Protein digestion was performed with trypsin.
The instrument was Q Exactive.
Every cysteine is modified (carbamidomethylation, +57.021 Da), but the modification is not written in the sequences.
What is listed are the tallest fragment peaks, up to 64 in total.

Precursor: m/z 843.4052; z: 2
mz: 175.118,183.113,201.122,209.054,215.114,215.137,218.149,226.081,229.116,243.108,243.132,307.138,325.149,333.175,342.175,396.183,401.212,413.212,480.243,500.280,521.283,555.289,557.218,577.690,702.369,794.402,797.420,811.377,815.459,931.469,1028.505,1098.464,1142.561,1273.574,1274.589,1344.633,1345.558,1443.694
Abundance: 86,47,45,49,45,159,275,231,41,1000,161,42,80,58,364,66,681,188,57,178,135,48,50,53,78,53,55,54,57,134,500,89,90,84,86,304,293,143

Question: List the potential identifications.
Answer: NQVAMNPHNTVFDAK 99%

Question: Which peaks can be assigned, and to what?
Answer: y2 = 218.15 | y3 = 333.18 | y4 = 480.24 | y7 = 794.40 | y8 = 931.47 | y9 = 1028.51 | y10 = 1142.56 | y12 = 1344.63 | y13 = 1443.69 | b2 = 243.11 | b3 = 342.18 | b4 = 413.21 | y2-NH3 = 201.12 | b2-NH3 = 226.08 | b3-NH3 = 325.15 | b4-NH3 = 396.18 | a2 = 215.11